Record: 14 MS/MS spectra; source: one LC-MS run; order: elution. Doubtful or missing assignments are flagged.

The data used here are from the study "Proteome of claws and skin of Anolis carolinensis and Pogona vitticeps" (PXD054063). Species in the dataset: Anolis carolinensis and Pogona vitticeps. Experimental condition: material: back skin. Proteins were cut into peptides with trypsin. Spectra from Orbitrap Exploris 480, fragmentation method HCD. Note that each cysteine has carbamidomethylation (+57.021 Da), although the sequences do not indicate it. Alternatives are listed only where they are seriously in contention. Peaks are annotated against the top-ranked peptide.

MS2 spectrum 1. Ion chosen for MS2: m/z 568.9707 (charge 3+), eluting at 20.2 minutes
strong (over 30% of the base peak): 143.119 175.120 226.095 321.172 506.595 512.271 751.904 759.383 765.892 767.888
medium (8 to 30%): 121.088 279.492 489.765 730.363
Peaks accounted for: no ion series assigned
Candidate: unassigned

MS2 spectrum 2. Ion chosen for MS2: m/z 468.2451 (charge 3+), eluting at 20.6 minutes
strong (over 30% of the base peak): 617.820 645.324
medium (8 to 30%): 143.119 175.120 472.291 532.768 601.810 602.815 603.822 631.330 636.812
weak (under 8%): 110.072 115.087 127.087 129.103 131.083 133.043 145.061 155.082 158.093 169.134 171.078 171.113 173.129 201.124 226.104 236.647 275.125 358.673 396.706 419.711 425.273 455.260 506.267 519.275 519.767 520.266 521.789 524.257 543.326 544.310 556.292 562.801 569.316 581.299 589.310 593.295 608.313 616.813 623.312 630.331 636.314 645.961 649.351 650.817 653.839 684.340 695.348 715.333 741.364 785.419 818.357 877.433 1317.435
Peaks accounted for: y11++ (645.324), y10++ (601.810), y4 (472.291), y1 (175.120), y11-NH3++ (636.812), a2 (173.129), b2 (201.124), y9++ (521.789), y4-NH3 (455.260), y5 (543.326), y11-H2O++ (636.314), y10-NH3++ (593.295), y7 (785.419), b6-NH3 (715.333), Imm-C(cam) (133.043), y1-NH3 (158.093), y4++ (236.647)
Candidate: ISCTRNQAPTVR
Estimated probability: 0.95
Lower-ranked matches: none
Precursor error: -0.9 ppm | Residues the ladder does not order: T4-R5, N6-Q7, P9-V11

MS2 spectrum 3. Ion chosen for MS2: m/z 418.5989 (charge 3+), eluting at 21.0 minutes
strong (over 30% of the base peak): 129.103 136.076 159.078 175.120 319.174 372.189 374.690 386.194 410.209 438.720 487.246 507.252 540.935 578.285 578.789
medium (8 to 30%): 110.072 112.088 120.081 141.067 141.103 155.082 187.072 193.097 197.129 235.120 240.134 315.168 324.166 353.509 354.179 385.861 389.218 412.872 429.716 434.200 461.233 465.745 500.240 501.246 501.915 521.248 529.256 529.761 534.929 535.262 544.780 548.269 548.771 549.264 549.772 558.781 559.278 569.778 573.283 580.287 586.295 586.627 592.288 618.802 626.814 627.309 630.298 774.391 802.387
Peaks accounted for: no ion series assigned
Candidate: no peptide assigned

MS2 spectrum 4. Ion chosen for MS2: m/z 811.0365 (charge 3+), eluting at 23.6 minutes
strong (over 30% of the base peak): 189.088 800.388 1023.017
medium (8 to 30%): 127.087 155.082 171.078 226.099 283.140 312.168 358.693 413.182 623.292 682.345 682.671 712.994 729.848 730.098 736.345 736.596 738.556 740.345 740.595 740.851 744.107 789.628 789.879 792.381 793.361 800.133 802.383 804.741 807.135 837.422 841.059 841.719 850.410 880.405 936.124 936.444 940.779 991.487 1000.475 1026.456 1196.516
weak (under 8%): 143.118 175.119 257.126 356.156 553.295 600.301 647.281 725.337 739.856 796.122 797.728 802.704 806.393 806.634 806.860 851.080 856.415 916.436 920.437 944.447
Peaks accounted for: no ion series assigned
Candidate: no confident match

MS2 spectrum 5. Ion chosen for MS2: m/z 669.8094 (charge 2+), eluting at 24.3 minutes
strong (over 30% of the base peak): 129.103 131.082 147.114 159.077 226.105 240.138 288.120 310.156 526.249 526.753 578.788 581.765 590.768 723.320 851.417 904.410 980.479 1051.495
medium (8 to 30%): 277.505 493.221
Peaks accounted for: y1-H2O (129.103), b2 (159.077), a2 (131.082), y9 (1051.495), y7 (851.417), y6 (723.320), y10-H2O++ (581.765), b3 (288.120), y10++ (590.768), y1 (147.114), y9++ (526.249)
Candidate: SAEAEKEMANMK
Estimated probability: 0.90
Lower-ranked matches: none
Precursor error: +6.5 ppm | Source protein: Myosin-4-like (LOC110075078, A0A6J0SZ37) | Residues the ladder does not order: S1-A2, A4-E5, E7-M11

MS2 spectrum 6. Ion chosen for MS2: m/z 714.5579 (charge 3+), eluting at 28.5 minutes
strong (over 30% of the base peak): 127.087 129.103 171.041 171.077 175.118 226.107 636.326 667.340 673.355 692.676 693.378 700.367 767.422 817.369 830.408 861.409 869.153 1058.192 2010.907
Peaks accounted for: no ion series assigned
Candidate: none found

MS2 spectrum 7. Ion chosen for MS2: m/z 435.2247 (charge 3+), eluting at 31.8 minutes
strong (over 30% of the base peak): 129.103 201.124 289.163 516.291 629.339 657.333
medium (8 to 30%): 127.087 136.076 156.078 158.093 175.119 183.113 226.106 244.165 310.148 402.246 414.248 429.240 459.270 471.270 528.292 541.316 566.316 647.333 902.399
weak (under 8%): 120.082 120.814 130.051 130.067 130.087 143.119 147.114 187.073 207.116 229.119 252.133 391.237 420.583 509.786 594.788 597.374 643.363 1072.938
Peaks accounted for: no ion series assigned
Candidate: no peptide assigned

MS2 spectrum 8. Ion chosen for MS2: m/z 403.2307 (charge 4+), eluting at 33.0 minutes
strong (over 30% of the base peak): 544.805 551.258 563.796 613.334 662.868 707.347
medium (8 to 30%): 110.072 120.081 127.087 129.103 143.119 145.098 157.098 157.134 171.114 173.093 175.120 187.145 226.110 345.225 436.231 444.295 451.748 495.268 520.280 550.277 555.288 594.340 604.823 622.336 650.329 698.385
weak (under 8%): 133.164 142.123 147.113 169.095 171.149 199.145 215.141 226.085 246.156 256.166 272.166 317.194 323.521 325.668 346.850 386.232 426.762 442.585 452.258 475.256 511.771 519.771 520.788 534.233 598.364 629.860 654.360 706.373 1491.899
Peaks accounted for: y10++ (613.334), y9++ (563.796), y11++ (662.868), y9-NH3++ (555.288), y12++ (698.385), a2 (187.145), Imm-H (110.072), y10-NH3++ (604.823), y8++ (520.280), y7++ (451.748), b2 (215.141), y11-NH3++ (654.360), y8-NH3++ (511.771)
Candidate: LTAVVSHALSRRYH
Estimated probability: 0.90
Lower-ranked matches: none
Precursor error: +5.5 ppm | Source protein: Hemoglobin subunit beta-2-like (LOC140701279, A0ABM5FVK9) | Residues the ladder does not order: L1-T2, A8-H14

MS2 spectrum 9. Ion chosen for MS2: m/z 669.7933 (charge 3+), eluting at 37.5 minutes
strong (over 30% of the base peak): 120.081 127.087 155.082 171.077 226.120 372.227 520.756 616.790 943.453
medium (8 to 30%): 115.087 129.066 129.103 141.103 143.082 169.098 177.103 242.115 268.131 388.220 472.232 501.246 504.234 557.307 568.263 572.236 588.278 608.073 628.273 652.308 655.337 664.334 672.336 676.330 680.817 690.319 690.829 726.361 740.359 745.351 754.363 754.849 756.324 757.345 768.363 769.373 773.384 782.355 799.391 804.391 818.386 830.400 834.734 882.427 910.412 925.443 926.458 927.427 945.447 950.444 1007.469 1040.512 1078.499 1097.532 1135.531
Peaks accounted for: no ion series assigned
Candidate: unassigned

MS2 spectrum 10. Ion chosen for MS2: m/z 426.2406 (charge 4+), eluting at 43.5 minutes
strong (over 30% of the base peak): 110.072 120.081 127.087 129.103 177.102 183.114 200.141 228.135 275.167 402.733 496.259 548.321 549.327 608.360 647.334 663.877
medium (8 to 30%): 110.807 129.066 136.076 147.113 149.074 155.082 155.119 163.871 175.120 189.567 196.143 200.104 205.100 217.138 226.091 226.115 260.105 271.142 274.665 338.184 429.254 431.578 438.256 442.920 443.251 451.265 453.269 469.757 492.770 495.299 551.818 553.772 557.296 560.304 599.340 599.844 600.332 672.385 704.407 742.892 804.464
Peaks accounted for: a2 (200.141), y1-H2O (129.103), Imm-H (110.072), y11-NH3++ (663.877), b2 (228.135), y10++ (608.360), y6++ (402.733), y1 (147.113), y7++ (438.256), y9++ (551.818), y10-NH3++ (599.844), y11++ (672.385), y6 (804.464)
Candidate: NLMQLNLAHNRLHK
Estimated probability: 0.95
Lower-ranked matches: none
Precursor error: +4.5 ppm | Residues the ladder does not order: N1-L2, N6-L7, H9-H13

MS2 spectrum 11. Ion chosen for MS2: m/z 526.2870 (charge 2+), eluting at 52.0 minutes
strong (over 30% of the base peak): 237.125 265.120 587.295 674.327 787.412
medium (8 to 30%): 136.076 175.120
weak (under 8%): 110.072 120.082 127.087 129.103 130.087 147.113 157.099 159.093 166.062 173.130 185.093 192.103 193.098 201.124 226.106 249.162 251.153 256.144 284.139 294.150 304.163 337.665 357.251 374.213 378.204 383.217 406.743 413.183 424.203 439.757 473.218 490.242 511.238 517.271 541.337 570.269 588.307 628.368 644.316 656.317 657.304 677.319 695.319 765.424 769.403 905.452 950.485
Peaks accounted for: Imm-H (110.072), y1-H2O (129.103), y6 (628.368), b6 (695.319), y1 (147.113), y7 (765.424), y7++ (383.217), b4 (511.238), y1-NH3 (130.087), b6-H2O (677.319), y3 (357.251), y5 (541.337), b3 (424.203), y7-H2O++ (374.213), b8 (905.452), y8++ (439.757)
Candidate: [Acetyl]-MLHSPSPLK
Estimated probability: 0.90
Lower-ranked matches: none
Precursor error: +5.9 ppm | Source protein: Plakophilin-1 (PKP1, A0A6J0SNS3) | Residues the ladder does not order: P5-S6, P7-L8

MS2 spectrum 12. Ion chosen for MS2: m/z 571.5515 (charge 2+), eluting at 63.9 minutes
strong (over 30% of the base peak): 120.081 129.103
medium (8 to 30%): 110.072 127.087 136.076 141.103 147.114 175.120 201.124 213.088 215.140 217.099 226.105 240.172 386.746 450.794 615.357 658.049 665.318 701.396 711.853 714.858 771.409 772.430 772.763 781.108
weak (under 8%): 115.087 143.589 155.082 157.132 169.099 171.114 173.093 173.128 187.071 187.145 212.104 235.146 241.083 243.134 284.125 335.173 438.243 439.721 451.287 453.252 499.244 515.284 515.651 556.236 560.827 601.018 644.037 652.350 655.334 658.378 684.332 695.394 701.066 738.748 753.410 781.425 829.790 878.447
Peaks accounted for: no ion series assigned
Candidate: unknown

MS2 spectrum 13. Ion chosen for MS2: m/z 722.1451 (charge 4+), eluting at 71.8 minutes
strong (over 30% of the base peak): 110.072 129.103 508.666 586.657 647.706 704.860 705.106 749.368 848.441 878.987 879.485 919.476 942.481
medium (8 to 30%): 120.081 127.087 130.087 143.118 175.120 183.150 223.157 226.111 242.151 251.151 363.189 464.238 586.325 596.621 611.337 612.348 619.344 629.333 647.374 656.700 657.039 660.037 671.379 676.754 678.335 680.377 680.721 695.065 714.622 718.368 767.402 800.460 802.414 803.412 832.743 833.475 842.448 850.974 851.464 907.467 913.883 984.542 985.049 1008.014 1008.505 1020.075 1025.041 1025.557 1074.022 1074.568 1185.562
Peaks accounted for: y1-H2O (129.103), b16++ isotope (879.485), y9 (919.476), y7 (749.368), b16++ (878.987), b16+++ isotope (586.657), Imm-H (110.072), y8 (848.441), a2 (223.157), b2 (251.151), b5 (611.337), b16+++ (586.325), b12-NH3++ (680.377), y6 (678.335), y3 (363.189), y4 (464.238), y1-NH3 (130.087), Imm-F (120.081), int AVA (242.151)
Candidate: HIFNVKVLDRPGPPEGPLAVADVTSEK
Estimated probability: 0.90
Lower-ranked matches: none
Precursor error: +2.3 ppm | Source protein: Titin (TTN, A0ABM5EUM0) | Residues the ladder does not order: H1-I2, F3-V5, K6-G16, P17-L18, D22-V23, S25-K27

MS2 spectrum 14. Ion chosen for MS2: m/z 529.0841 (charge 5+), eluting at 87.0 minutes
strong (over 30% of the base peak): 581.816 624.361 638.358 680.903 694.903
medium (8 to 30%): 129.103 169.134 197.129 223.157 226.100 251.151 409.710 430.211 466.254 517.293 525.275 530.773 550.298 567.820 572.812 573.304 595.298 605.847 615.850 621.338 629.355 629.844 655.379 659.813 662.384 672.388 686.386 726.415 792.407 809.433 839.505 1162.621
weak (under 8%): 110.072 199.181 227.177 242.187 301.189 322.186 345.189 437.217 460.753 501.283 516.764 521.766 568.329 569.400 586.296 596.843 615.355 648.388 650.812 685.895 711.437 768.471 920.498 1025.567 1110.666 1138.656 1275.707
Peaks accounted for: no ion series assigned
Candidate: unassigned